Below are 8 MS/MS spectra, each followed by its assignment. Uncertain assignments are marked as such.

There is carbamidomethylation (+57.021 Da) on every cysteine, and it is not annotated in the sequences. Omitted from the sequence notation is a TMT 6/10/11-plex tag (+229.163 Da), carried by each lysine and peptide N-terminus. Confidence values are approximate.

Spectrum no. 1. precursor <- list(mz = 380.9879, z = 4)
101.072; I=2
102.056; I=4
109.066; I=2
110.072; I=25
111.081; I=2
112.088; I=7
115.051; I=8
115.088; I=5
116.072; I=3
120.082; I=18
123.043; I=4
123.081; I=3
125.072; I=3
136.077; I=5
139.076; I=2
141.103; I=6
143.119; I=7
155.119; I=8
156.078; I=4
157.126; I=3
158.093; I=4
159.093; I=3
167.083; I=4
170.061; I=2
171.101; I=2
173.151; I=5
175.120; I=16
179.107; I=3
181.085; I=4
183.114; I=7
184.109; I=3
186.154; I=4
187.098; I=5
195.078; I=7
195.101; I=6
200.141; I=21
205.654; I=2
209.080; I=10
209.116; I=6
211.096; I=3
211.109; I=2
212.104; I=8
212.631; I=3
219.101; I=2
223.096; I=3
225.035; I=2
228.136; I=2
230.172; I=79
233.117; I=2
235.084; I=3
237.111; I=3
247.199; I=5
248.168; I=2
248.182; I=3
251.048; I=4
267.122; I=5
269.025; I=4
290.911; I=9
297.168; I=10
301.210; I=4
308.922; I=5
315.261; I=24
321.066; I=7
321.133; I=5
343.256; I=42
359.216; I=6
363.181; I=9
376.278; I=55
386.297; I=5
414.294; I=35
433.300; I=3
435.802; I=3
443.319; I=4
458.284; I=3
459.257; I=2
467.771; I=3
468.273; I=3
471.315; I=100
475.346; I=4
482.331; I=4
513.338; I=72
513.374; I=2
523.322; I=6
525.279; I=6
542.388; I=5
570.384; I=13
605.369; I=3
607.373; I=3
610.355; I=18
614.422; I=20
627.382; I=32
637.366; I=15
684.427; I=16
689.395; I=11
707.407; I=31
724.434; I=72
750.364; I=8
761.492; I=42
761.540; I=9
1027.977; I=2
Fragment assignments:
376.278 y1
513.338 y2
627.382 y3
724.434 y4
343.256 b1
414.294 b2
471.315 b3
570.384 b4
684.427 b5
610.355 y3-NH3
707.407 y4-NH3
467.771 y6-NH3^2
315.261 a1
386.297 a2
443.319 a3
542.388 a4
184.109 internal PN-CO
200.141 internal NI-CO
212.104 internal PN
228.136 internal NI
110.072 immonium H
230.172 intact tag
468.273 y6-NH3^2 13C
Peptide candidates:
1. IAGVNIPNHK 0.99
PTMs: only the fixed ones; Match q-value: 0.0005

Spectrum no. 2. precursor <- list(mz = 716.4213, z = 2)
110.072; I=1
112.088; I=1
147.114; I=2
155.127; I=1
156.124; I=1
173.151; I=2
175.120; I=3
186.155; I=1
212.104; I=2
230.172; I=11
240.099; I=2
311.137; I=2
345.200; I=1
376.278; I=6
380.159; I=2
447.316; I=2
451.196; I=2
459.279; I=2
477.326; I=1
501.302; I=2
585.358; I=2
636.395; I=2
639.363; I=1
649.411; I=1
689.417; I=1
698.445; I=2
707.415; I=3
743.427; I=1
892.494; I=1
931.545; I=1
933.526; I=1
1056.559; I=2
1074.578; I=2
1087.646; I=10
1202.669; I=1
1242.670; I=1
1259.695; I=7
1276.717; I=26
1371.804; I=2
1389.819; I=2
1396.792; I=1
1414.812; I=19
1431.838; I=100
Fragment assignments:
376.278 y1
447.316 y2
689.417 y4
931.545 y6
1087.646 y7
345.200 b1
501.302 b2
743.427 b4
1056.559 b7
707.415 precursor-H2O^2
1431.838 precursor
112.088 immonium R-NH3
230.172 intact tag
Peptide candidates:
1. DRIENQAK 0.90
PTMs: only the fixed ones; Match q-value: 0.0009

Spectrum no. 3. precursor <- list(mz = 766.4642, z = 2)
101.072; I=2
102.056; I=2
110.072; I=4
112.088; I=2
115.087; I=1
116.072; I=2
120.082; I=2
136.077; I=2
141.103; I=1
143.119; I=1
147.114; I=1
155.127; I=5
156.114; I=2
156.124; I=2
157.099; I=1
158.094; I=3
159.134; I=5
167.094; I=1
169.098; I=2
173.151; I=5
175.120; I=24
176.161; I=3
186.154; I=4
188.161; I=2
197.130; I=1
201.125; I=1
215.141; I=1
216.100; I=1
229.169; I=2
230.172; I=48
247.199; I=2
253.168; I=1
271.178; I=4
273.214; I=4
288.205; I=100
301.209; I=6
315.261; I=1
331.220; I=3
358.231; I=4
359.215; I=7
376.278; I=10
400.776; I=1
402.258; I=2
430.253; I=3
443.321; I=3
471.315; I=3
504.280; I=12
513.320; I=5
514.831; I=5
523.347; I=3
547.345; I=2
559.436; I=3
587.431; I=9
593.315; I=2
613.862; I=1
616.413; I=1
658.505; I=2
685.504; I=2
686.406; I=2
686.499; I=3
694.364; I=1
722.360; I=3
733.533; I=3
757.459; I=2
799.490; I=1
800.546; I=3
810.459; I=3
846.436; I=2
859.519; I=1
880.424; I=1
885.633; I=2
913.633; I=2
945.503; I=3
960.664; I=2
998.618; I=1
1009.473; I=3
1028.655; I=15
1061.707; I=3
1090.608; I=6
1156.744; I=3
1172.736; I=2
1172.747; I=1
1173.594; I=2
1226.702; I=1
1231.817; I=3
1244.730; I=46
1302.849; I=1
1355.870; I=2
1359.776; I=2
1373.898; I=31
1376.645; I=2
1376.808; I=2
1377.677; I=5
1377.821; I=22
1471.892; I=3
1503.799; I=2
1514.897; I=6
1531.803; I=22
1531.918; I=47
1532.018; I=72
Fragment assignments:
175.120 y1
288.205 y2
504.280 y4
846.436 y7
945.503 y8
587.431 b1
686.499 b2
800.546 b3
913.633 b4
1028.655 b5
514.831 b5^2
1244.730 b7
158.094 y1-NH3
271.178 y2-NH3
613.862 b7-H2O^2
559.436 a1
658.505 a2
885.633 a4
757.459 precursor-H2O^2
112.088 immonium R-NH3
230.172 intact tag
Peptide candidates:
1. KVNIDTDIR 0.99
PTMs: only the fixed ones; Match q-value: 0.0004

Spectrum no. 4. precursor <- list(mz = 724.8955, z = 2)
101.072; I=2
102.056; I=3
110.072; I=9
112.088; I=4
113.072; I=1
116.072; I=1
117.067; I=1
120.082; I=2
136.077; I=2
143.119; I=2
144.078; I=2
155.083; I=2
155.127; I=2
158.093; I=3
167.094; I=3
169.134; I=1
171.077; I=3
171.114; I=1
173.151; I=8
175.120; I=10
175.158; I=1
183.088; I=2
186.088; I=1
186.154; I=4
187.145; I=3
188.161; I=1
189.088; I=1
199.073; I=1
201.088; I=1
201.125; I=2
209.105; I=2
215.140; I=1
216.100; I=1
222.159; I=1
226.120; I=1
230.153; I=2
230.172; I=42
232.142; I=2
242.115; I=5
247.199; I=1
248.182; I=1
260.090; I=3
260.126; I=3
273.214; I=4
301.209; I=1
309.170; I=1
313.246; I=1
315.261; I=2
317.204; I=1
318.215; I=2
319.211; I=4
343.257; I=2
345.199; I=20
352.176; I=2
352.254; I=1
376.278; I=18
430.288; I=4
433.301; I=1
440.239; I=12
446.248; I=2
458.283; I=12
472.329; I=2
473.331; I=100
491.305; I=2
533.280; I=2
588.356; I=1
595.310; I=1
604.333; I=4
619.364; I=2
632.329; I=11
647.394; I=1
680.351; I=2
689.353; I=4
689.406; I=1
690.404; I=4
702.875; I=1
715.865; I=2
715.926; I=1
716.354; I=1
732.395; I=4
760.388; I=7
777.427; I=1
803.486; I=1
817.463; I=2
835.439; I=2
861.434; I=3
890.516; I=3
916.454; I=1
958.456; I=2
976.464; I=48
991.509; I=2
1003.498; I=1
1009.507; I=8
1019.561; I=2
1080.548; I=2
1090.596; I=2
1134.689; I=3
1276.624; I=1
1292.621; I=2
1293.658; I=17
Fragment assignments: no ion series assigned
Peptide candidates: unidentified

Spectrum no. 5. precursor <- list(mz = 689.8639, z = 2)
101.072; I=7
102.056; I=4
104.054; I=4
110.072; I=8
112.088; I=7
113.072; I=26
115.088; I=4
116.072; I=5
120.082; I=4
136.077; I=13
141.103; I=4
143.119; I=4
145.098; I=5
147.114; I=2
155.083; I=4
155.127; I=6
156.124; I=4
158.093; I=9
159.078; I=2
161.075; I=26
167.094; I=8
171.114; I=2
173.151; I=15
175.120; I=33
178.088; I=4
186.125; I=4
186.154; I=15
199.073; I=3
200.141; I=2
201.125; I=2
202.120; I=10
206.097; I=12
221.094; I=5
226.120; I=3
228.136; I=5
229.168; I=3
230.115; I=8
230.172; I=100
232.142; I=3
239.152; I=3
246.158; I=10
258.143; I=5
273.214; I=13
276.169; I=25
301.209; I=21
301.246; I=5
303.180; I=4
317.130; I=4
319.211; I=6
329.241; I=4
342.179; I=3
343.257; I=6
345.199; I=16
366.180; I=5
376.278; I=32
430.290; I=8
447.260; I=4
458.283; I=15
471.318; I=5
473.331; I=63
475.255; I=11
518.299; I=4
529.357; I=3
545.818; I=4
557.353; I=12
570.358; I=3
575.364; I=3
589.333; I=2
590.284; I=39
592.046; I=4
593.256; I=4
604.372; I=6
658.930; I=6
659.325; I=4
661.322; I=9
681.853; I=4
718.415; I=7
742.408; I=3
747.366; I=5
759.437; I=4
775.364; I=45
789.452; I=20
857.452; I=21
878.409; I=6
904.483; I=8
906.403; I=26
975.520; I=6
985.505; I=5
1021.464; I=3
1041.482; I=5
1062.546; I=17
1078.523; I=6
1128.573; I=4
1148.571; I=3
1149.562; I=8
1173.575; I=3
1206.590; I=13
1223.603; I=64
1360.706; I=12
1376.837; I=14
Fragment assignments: no ion series assigned
Peptide candidates: unassigned

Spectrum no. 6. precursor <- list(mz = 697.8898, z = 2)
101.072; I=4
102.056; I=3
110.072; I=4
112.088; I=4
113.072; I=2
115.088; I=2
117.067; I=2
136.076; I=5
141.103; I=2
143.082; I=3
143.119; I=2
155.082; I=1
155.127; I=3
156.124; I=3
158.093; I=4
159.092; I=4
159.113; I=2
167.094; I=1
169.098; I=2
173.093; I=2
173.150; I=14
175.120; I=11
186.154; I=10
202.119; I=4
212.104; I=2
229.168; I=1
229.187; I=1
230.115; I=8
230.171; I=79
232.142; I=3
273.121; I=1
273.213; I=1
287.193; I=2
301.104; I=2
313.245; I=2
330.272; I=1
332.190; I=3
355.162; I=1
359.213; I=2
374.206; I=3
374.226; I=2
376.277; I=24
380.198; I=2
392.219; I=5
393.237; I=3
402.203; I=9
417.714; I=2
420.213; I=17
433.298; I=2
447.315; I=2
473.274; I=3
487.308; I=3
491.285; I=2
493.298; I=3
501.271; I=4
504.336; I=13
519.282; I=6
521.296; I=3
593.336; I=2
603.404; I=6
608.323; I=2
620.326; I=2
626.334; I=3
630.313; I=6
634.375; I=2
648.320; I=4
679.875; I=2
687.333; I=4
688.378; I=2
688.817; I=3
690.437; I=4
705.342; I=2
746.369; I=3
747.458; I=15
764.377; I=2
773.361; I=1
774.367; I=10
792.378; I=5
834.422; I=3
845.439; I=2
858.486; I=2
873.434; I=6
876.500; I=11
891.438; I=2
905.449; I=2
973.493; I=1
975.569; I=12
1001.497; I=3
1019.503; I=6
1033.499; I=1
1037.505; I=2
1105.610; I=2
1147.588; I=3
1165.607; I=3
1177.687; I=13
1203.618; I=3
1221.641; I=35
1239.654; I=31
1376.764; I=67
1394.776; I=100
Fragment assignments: no ion series assigned
Peptide candidates: not identified

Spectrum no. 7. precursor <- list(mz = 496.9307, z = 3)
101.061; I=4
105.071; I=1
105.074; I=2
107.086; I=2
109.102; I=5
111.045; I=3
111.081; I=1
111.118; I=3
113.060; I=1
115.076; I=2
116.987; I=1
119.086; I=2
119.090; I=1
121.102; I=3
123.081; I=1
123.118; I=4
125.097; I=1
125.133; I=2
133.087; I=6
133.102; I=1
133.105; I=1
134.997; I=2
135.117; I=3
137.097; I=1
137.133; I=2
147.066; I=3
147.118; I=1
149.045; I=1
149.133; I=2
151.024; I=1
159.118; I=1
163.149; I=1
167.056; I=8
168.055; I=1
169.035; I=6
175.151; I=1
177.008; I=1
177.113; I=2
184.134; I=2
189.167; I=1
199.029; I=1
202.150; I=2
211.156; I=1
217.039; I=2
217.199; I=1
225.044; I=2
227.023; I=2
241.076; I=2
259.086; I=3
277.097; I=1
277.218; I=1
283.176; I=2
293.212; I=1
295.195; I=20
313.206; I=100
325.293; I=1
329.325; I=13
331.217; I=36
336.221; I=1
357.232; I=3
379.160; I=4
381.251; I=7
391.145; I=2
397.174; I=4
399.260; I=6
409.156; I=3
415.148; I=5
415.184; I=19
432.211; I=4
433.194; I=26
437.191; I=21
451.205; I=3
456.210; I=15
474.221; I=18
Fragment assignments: no ion series assigned
Peptide candidates: no reliable match

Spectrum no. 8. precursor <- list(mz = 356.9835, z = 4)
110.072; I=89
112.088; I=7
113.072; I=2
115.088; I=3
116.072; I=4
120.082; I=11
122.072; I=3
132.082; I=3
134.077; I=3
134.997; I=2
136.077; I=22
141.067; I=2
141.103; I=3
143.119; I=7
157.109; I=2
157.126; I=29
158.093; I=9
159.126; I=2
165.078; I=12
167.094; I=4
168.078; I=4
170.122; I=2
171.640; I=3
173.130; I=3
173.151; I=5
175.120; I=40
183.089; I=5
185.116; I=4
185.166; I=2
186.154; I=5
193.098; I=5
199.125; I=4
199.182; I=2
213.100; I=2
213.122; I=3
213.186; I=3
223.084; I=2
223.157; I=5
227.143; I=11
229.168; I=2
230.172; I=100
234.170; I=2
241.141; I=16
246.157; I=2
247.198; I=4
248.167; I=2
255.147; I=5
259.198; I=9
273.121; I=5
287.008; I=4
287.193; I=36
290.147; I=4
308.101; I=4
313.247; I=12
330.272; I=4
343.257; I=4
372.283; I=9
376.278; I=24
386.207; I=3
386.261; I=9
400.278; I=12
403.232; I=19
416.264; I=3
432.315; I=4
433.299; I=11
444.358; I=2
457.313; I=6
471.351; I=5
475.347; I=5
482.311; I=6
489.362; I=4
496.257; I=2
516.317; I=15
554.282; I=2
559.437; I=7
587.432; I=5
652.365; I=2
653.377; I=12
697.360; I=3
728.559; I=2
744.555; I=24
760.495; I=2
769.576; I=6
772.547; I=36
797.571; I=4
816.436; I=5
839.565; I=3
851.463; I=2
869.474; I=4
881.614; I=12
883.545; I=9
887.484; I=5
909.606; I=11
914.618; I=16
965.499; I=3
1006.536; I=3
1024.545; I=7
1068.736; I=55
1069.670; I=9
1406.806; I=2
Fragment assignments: no ion series assigned
Peptide candidates: no confident match

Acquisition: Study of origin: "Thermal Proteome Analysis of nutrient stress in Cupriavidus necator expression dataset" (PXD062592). Organism of origin: Cupriavidus necator H16. The proteins underwent trypsin digestion. Which instrument? Q Exactive. Peaks come from MaxQuant's processed lists, in which most multiply charged fragments are given as 1+.